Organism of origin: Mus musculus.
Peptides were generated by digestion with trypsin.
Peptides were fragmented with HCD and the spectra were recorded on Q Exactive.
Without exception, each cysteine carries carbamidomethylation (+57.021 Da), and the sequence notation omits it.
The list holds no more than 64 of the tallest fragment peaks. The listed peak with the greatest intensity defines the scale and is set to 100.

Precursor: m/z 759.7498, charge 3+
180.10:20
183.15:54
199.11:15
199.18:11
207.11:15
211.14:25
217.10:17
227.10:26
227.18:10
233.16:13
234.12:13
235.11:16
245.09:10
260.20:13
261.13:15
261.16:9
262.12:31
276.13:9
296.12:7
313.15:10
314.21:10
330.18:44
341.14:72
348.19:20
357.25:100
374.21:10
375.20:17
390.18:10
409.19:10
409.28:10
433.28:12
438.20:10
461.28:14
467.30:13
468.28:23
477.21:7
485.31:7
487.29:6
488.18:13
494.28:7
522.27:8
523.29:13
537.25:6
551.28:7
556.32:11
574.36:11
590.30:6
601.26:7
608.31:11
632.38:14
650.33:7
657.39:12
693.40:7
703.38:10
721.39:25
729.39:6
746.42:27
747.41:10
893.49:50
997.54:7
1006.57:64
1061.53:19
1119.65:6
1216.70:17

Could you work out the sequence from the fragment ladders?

Neutral mass 2276.228 Da (precursor m/z 759.7498, 3+).

In the y series, reading runs from the C-terminus and begins at water plus a proton (19.018):
y2 260.20: +241.18 = a gap consistent with K + L/I
y3 357.25: +97.05 = P
y4 485.31: +128.06 = Q
y5 632.38: +147.07 = F
y6 746.42: +114.04 = N
y7 893.49: +147.07 = F
y8 1006.57: +113.08 = L/I
y9 1119.65: +113.08 = L/I
y10 1216.70: +97.05 = P
Difference between MH+ and the last y ion: 1060.53 = a gap, left open

b series | from N-terminus | start H+ (1.007):
b2 235.11: +234.10 = a gap consistent with A + Y, or F + S, or H + P
b3 348.19: +113.08 = L/I
b4 461.28: +113.09 = L/I
b5 574.36: +113.08 = L/I
b6 721.39: +147.03 = M(+15.99)
b(n) 1061.53: +340.14 = a gap, left open

That gives [234.10]LLLM(+15.99)[340.14]PLLFNFQP[241.18]; these steps do not settle the rest. I and L are not distinguished.

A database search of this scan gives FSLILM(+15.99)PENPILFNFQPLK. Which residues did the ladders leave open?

FS weighs 234.100, for the gap of 234.10.
PEN weighs 340.138, for the gap of 340.14.
LK weighs 241.179, for the gap of 241.18.
Calculated mass 2276.228 Da; observed 2276.228 Da.

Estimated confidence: high, 99%
Ions assigned: internal PI-CO = 183.15, internal PE-CO = 199.11, internal LI-CO = 199.18, a2 = 207.11, internal PI = 211.14, b2-H2O = 217.10, internal PE = 227.10, internal LI = 227.18, internal LF-CO = 233.16, internal FN-CO = 234.12, b2 = 235.11, internal M(+15.99)P = 245.09, y2 = 260.20, internal LM(+15.99) = 261.13, internal LF = 261.16, internal FN = 262.12, internal FQ = 276.13, internal SLI = 314.21, b3-H2O = 330.18, internal PEN = 341.14, b3 = 348.19, y3 = 357.25, internal ILM(+15.99) = 374.21, internal LFN = 375.20, internal NFQ = 390.18, internal FNF = 409.19, a4 = 433.28, internal PENP = 438.20, b4 = 461.28, y4-H2O = 467.30, y4-NH3 = 468.28, y4 = 485.31, internal LILM(+15.99) = 487.29, internal LFNF = 522.27, internal FNFQ = 537.25, internal PENPI = 551.28, b5 = 574.36, y5 = 632.38, b6-CH4SO = 657.39, a6 = 693.40, b6-H2O = 703.38, b6 = 721.39, y6-NH3 = 729.39, y6 = 746.42, y7 = 893.49, b9-CH4SO = 997.54, y8 = 1006.57, b9 = 1061.53, y9 = 1119.65, y10 = 1216.70